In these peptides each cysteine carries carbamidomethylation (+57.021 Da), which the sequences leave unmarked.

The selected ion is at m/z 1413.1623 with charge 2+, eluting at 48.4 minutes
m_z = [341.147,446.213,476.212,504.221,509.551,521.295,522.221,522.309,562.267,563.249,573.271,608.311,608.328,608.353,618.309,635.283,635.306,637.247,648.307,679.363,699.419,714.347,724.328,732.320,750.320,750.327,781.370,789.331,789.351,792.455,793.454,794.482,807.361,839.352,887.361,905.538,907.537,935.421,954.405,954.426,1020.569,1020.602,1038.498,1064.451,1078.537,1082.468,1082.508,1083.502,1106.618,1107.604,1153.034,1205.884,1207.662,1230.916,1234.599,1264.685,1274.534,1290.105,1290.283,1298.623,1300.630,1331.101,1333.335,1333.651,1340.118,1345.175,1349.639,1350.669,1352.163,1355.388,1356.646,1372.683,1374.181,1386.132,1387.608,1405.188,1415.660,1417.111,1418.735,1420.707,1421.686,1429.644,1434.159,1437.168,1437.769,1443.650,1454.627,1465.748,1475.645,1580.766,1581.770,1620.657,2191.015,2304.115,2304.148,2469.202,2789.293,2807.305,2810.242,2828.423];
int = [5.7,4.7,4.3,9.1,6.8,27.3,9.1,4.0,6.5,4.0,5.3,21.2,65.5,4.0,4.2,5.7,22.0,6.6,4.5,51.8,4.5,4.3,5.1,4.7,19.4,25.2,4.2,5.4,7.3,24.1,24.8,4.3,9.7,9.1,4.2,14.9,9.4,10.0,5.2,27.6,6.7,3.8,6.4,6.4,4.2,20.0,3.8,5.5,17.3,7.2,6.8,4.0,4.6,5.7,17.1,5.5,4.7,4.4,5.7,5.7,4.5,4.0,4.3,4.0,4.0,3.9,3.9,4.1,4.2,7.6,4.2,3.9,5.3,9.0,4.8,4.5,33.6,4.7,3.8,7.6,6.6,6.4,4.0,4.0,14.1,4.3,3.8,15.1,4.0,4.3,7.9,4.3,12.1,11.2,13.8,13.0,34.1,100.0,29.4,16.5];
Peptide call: ETQYLDGFQYDNSGTSNILASSSSLK [0.99]
Modified residues: none; Molecular formula: C121H185N31O47; Precursor mass error: +2.2 ppm; Intensity explained: 40%; Bond coverage: 16 of 25; Order taken from the database: E1-Y4, N12-S13, S16-N17, S22-K26
Matched peaks: b3-H2O (341.147), y5 (521.295), b4 (522.221), y6 (608.328), b5 (635.306), y7 (679.363), b6-H2O (732.320), b6 (750.327), b7-H2O (789.351), y8 (792.455), y8 13C (793.454), b7 (807.361), y9 (905.538), b8 (954.426), y20²⁺ (1038.498), b9-H2O (1064.451), b9 (1082.468), y11 (1106.618), y12 (1207.662), y13 (1264.685), y25-NH3²⁺ (1340.118), y15 (1465.748), y16 (1580.766), y16 13C (1581.770), y21 (2191.015), y22 (2304.115)

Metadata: This sample is of Chryseobacterium nematophagum origin. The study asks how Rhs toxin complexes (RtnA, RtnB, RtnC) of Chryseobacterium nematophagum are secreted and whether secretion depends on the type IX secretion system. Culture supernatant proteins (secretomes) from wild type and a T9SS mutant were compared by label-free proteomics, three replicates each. Recorded for this sample: material: culture supernatant (secreted proteins); genotype: wild type; time: overnight culture; extract: TCA precipitation. Protease for the digest: trypsin. The instrument in this experiment was timsTOF HT.